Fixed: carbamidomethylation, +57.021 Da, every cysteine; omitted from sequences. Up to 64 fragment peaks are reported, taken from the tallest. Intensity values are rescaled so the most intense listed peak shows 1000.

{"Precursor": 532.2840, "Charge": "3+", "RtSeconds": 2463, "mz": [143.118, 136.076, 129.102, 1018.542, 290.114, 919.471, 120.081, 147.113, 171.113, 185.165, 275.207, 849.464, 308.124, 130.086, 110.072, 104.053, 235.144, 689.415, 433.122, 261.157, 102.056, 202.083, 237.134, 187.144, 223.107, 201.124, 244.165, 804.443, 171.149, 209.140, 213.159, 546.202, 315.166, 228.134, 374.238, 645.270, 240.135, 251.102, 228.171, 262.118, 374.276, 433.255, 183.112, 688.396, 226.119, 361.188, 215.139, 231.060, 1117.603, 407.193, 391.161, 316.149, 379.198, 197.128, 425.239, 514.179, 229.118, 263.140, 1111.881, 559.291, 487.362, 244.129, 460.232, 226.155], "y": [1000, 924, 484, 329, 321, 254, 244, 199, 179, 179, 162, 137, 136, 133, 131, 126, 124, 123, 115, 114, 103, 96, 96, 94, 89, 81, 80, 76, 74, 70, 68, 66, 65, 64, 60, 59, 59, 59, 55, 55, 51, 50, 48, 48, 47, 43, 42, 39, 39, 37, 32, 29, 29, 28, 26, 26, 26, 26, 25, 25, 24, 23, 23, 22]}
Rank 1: GLGSYVVDDSDIVKK
Confidence: firm
Formula: C70H115N17O25 | Precursor error: +3.2 ppm | Matched intensity: 72% | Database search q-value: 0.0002
Peak assignments: 129.102 is y1-H2O, 130.086 is y1-NH3, 136.076 is imm. Y, 143.118 is a2, 147.113 is y1, 171.113 is b2, 185.165 is internal-IV-CO, 201.124 is internal-DI-CO, 213.159 is internal-IV, 223.107 is internal-SY-CO, 228.134 is b3, 228.171 is internal-VK, 229.118 is internal-DI, 231.060 is internal-DD, 235.144 is internal-YV-CO, 251.102 is internal-SY, 263.140 is internal-YV, 275.207 is y2, 290.114 is internal-GSY-H2O, 308.124 is internal-GSY, 315.166 is b4, 316.149 is internal-SDI, 374.276 is y3, 407.193 is internal-GSYV, 433.122 is internal-DDSD, 487.362 is y4, 559.291 is b6-H2O, 689.415 is y6, 804.443 is y7, 919.471 is y8, 1018.542 is y9, 1117.603 is y10

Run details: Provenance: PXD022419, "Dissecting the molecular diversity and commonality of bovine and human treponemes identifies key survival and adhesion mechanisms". Recorded for this sample: organism: Treponema pedis; material: cell pellet. Protein digestion was performed with trypsin. Instrument of acquisition: Q Exactive.